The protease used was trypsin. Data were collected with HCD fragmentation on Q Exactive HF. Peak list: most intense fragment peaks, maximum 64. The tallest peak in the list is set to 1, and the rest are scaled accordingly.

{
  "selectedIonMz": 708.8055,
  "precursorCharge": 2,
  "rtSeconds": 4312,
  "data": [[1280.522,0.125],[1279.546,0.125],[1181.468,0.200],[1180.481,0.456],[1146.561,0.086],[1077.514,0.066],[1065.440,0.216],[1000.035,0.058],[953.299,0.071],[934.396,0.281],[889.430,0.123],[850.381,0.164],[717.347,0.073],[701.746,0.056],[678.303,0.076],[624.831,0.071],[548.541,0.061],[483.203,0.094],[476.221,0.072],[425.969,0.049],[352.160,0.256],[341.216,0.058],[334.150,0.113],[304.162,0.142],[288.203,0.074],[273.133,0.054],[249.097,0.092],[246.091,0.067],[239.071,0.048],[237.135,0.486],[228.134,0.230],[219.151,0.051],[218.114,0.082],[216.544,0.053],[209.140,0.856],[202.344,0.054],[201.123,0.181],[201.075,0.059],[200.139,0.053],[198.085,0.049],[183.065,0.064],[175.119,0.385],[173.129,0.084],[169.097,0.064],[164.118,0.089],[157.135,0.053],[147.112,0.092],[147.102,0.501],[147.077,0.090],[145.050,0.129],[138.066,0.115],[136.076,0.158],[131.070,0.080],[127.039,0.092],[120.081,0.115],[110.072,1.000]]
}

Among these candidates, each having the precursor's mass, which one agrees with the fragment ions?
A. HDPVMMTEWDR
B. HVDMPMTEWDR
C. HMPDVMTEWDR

It's B: HVDMPMTEWDR.

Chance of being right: 99%
Labelled peaks: imm. H (110.072), a(2) (209.140), b(2) (237.135), y(9) (1180.481), y(1) (175.119), y(7) (934.396), b(3) (352.160), y(8) (1065.440), y(10) (1279.546), b(3)-18 (334.150), b(4) (483.203), y(3) (476.221)